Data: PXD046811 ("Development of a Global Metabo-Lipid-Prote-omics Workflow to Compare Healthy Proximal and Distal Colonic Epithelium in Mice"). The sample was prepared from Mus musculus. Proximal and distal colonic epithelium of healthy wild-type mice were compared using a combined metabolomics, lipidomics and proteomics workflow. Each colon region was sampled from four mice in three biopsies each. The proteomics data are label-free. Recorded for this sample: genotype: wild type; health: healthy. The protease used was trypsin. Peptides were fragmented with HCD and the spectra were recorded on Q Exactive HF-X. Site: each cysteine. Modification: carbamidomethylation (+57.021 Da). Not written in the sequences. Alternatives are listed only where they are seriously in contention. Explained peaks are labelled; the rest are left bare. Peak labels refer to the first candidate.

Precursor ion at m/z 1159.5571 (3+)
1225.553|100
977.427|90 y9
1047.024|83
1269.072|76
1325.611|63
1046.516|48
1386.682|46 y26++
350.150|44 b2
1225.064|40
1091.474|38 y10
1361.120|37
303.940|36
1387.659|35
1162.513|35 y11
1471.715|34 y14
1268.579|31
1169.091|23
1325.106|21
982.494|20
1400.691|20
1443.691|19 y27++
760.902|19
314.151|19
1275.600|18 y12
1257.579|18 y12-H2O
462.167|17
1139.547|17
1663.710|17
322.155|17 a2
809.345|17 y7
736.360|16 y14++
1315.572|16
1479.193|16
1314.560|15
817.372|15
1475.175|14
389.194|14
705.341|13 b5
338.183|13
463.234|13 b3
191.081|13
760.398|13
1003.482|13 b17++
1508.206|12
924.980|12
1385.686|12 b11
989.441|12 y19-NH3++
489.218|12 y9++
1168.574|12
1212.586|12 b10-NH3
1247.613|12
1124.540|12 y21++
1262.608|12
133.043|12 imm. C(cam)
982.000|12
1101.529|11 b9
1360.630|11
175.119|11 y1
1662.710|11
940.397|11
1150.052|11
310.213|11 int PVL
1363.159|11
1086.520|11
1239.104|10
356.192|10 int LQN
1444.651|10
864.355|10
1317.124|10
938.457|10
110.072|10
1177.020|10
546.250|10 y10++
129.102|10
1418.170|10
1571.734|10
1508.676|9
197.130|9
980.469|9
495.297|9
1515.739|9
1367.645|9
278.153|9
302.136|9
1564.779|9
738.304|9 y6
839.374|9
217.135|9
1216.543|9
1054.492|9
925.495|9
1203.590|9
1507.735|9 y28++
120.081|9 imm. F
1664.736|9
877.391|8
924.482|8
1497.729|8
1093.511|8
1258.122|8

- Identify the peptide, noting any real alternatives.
  YWLQNPGELQRPSFSAMPVLANPAATAACCR, 99%

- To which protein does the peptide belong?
  N-acyl-aromatic-L-amino acid amidohydrolase (carboxylate-forming) (Acy3, Q91XE4), residues 33 to 63.

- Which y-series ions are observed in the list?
  y1, y6, y7, y9, y10, y11, y12, y14, y21, y26, y27 and y28.

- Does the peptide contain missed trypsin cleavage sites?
  No site was missed.

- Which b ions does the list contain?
  b2, b3, b5, b9, b11 and b17.